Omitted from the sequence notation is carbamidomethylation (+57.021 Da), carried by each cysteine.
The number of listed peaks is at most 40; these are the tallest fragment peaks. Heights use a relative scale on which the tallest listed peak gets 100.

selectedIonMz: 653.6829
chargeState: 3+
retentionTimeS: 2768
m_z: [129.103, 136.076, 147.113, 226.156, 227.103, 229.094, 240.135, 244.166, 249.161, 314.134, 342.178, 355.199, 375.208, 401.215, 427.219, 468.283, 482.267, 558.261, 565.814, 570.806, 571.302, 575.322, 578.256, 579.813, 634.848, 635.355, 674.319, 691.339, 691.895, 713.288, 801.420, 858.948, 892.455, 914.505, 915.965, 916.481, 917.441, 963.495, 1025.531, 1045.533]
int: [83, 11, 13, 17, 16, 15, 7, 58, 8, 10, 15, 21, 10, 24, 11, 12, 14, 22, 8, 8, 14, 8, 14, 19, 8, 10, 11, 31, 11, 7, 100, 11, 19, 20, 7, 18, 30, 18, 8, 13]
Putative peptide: KNGYDLPEKLPESLMPK (99%)
Molecular formula: C88H143N21O27S; Calculated mass: 1958.0183 Da; Mass error: +4.4 ppm; Explained intensity: 81%; Backbone bonds with an ion: 11 of 16; Neutral mass: 1958.027 Da; Stretches of unproven order: G3-D5, P7-E8, P11-E12, S13-L14
Assignments: y1+ (147.113), y2+ (244.166), y3+ (375.208), y5+ (575.322), y7+ (801.420), y7++ (401.215), y8+ (914.505), y11++ (634.848), y15++ (858.948), y16++ (915.965), b5+ (578.256), b6+ (691.339), b8+ (917.441), b9+ (1045.533), b10++ (579.813), y1-H2O+ (129.103), y2-H2O+ (226.156), b6-NH3+ (674.319), b10-H2O++ (570.806), b10-NH3++ (571.302), internal-PE (227.103), internal-PES (314.134), internal-PEK (355.199), internal-LPES (427.219), internal-LPEK (468.283), internal-PESLM (558.261), imm(Y) (136.076), y11++ isotope (635.355)

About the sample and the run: The sample is from Homo sapiens. The peptides result from digestion with trypsin. Fragmented using HCD.